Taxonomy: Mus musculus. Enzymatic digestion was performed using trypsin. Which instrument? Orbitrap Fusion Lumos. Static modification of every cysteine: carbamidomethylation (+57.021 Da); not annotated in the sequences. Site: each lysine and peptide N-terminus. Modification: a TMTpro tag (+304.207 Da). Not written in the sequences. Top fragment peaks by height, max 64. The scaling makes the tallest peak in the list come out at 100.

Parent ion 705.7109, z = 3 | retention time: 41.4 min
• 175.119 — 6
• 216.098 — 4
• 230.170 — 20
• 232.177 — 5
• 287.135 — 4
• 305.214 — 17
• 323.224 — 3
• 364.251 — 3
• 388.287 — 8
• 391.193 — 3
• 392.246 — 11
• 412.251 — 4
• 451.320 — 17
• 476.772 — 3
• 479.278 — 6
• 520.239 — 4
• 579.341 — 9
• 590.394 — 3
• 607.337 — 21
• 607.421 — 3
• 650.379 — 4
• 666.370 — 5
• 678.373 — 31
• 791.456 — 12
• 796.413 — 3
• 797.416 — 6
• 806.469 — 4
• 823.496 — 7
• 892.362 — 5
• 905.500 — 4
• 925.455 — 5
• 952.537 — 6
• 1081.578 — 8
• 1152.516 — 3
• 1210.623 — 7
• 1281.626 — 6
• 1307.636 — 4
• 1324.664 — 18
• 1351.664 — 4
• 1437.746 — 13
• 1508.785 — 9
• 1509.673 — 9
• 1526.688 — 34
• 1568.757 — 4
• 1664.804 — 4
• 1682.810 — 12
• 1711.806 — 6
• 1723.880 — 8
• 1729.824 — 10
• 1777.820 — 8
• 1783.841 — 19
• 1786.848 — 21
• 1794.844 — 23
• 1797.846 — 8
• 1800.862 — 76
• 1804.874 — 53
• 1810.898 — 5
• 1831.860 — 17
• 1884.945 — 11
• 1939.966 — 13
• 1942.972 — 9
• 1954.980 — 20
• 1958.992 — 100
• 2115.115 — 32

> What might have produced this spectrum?
SSQALNEEESERK (0.99)

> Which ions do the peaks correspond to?
  287.135 int SQA
  305.214 tag ion
  364.251 a1
  392.246 b1
  412.251 y4++
  451.320 y1
  476.772 y5++
  479.278 b2
  579.341 a3
  590.394 y2-NH3
  607.337 b3
  607.421 y2
  650.379 a4
  678.373 b4
  791.456 b5
  806.469 y4-NH3
  823.496 y4
  905.500 b6
  952.537 y5
  1081.578 y6
  1210.623 y7
  1307.636 y8-NH3
  1324.664 y8
  1437.746 y9
  1508.785 y10
  1664.804 b12
  1723.880 y12
  2115.115 precursor

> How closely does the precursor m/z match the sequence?
The computed m/z is 705.7106; the error is therefore +0.4 ppm.

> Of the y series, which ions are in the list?
y1, y2, y4, y5, y6, y7, y8, y9, y10 and y12.